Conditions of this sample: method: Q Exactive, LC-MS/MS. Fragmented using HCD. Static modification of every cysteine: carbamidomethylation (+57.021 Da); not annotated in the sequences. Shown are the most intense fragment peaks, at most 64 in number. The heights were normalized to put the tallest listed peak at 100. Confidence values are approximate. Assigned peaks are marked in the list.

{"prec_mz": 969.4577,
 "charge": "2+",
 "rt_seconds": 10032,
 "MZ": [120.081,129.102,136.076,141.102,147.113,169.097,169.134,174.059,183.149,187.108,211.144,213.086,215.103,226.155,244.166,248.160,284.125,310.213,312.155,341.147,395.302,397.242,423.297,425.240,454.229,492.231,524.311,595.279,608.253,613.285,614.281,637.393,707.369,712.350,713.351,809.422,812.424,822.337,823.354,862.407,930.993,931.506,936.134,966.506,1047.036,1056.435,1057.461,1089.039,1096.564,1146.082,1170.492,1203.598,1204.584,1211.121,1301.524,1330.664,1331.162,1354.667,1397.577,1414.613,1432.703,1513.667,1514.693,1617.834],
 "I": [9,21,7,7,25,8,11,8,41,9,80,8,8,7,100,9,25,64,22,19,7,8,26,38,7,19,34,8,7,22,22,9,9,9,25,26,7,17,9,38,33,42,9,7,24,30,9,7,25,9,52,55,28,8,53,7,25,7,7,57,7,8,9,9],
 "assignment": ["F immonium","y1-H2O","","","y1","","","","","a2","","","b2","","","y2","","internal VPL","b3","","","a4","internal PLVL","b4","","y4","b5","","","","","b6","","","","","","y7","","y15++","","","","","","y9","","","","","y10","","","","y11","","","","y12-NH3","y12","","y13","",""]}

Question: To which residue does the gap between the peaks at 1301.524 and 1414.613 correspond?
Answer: For a gap of 113.089, the match is leucine or isoleucine (L/I), with residue mass 113.084.

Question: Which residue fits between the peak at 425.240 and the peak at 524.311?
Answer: The gap amounts to 99.071; the matching residue is valine (V) at residue mass 99.068.

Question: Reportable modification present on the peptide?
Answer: No reportable modification.

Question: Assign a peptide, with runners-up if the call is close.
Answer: DVPLVLMNSFNTDEDTK
Chance of being right: 99%

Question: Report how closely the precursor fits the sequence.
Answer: The calculated m/z comes out at 969.4617, for an error of -4.1 ppm.

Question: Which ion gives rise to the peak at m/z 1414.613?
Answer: That peak, m/z 1414.613, is y12: the last 12 residues (LMNSFNTDEDTK), charge 1+.

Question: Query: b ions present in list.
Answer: b2, b3, b4, b5 and b6.

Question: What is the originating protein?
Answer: UTP--glucose-1-phosphate uridylyltransferase (UGP2, Q16851), residues 156 to 172.